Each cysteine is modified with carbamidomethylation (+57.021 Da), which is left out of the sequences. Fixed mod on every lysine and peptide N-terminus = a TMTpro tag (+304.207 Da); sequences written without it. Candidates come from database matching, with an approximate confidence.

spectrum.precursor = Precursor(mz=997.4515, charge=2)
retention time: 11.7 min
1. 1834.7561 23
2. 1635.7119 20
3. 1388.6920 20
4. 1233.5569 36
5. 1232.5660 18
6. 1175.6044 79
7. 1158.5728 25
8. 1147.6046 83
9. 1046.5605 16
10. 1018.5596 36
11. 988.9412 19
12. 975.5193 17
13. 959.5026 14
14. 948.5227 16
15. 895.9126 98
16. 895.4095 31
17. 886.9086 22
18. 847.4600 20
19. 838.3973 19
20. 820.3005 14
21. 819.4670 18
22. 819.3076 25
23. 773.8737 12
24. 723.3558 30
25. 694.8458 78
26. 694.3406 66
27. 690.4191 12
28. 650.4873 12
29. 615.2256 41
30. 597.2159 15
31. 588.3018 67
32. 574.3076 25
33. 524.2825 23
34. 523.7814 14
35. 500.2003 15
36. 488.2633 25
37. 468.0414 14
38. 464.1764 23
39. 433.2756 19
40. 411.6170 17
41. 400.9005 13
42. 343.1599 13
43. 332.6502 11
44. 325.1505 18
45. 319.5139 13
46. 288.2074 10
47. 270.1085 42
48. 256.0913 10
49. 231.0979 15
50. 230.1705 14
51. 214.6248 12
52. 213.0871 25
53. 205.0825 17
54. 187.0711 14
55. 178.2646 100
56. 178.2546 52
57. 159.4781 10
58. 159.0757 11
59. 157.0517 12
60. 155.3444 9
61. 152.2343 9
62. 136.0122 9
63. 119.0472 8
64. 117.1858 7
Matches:
  QREEQAEPDGTEDAD: very high, 99%
Mods: only the fixed ones | Formula: C73[13C]7H125N21[15N]2O36 | Calculated mass: 1992.8833 Da | Matched intensity: 47% | Backbone bonds with an ion: 7 of 14 | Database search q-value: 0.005 | Protein's organism: Mus musculus | Neutral mass: 1992.888 Da | Residues the ladder does not order: R2-E4, P8-D9, G10-D13, A14-D15
Peaks accounted for: 187.07 -> y2-H2O | 205.08 -> y2 | 270.11 -> internal PDG | 433.28 -> b1 | 500.20 -> internal PDGTE | 588.30 -> b7^2 | 615.23 -> internal PDGTED | 690.42 -> a3 | 694.34 -> b9^2 | 694.85 -> b9^2+i | 819.31 -> y8 | 819.47 -> a4 | 847.46 -> b4 | 886.91 -> b13-NH3^2 | 895.41 -> b13^2 | 975.52 -> b5 | 988.94 -> precursor-NH3^2 | 1018.56 -> a6 | 1046.56 -> b6 | 1147.60 -> a7 | 1158.57 -> b7-NH3 | 1175.60 -> b7

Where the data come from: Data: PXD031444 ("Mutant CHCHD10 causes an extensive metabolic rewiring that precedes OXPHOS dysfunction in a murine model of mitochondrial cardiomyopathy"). organism=Mus musculus. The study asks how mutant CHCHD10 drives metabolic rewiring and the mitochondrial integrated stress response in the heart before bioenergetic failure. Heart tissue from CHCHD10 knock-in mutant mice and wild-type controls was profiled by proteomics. Sample details: material: heart. The proteins had been digested by trypsin. The fragmentation method was HCD, and the measurements were made on Orbitrap Fusion Lumos.